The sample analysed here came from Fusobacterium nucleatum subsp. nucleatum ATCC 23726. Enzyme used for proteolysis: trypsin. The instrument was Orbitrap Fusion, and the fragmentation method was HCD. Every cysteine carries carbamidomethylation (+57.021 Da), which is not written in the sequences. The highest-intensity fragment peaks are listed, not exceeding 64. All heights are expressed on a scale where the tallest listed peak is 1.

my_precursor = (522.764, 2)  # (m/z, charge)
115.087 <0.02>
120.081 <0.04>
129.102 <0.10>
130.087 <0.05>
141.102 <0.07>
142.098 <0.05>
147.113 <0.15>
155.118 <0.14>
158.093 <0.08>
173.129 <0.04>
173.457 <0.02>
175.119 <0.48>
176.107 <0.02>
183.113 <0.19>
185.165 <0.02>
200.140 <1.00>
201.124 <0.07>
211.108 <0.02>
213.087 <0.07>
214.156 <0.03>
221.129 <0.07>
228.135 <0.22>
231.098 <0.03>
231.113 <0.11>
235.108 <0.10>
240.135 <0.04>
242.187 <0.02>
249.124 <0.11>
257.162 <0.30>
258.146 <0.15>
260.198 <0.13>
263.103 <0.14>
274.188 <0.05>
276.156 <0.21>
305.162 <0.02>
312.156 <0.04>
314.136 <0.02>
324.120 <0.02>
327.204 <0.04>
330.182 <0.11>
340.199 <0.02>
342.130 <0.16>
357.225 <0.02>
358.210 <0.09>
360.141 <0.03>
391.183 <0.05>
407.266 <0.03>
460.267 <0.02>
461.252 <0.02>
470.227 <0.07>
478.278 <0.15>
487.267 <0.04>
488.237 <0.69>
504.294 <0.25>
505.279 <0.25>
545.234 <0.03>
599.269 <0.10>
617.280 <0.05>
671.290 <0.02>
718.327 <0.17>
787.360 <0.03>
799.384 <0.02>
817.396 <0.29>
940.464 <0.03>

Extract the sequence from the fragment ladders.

The 2+ precursor at m/z 522.764 corresponds to a neutral mass of 1043.513 Da.

The y ions, taken from the C-terminus, build up from water plus a proton (19.018):
y1 147.113: +128.095 = K
y2 276.156: +129.043 = E
y3 391.183: +115.027 = D
y4 488.237: +97.054 = P
y5 617.280: +129.043 = E
y6 718.327: +101.047 = T
y7 817.396: +99.069 = V
The whole peptide (MH+) lies 227.12 above the last y ion, matching a gap that may be A + R, or L/I + N, or Q + V (this step gives no order)

The b ions, taken from the N-terminus, build up from a proton (1.007):
b2 228.135: +227.128 = a gap that may be A + R, or L/I + N, or Q + V (this step gives no order)
b3 327.204: +99.069 = V

The steps fix [227.128 Da]VTEPDEK, where a mass stands for residues that they leave open.

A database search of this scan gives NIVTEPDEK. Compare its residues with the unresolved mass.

227.128: NI, 227.127 by calculation
The peptide's calculated mass is 1043.514 Da.

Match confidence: 0.99
Fragment matches: y1-H2O at 129.102, y1-NH3 at 130.087, y1 at 147.113, int VT-CO at 173.129, int VT-H2O at 183.113, a2 at 200.140, int VT at 201.124, b2-NH3 at 211.108, int PD at 213.087, b2 at 228.135, int TE at 231.098, y2-H2O at 258.146, y2 at 276.156, int EPD-H2O at 324.120, b3 at 327.204, int EPD at 342.130, y3 at 391.183, y4-H2O at 470.227, y4 at 488.237, y5-H2O at 599.269, y5 at 617.280, y6 at 718.327, y7-H2O at 799.384, y7 at 817.396